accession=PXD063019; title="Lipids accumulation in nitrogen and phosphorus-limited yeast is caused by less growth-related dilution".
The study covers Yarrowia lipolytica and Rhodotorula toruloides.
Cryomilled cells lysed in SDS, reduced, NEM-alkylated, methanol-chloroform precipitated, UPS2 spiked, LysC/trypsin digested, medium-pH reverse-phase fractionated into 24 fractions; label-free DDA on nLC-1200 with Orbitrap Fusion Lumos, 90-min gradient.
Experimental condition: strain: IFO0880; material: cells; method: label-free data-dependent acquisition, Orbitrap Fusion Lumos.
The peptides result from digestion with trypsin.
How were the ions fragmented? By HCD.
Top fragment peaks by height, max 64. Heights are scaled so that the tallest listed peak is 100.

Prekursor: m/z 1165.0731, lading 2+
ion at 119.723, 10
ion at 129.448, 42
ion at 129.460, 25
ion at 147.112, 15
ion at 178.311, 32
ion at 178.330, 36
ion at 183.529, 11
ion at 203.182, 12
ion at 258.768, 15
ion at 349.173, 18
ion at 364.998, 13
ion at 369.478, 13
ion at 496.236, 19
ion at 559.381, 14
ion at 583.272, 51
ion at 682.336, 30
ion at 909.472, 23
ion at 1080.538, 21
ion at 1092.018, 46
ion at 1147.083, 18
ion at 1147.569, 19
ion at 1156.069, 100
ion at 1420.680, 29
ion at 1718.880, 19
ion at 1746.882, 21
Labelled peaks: precursor-H2O(2+) at 1156.069, y5 at 583.272, b21(2+) at 1092.018, y6 at 682.336, b14 at 1420.680, y8 at 909.472, b17 at 1746.882, b11 at 1080.538, a17 at 1718.880, y4 at 496.236, y3 at 349.173, y1 at 147.112
Proposed peptide: PTGASTPSRPQPQDNIVSFSDK [very likely]
PTMs: none; Precursor mass error: -1.3 ppm; Share of listed intensity explained: 60%; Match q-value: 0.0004; Protein match: ATP-citrate synthase (FGENESH: predicted gene_11.31, A0A0K3CJ29); Location: 508-529; Species: Rhodotorula toruloides; Precursor neutral mass: 2328.132 Da; Termini: one end was not made by the enzyme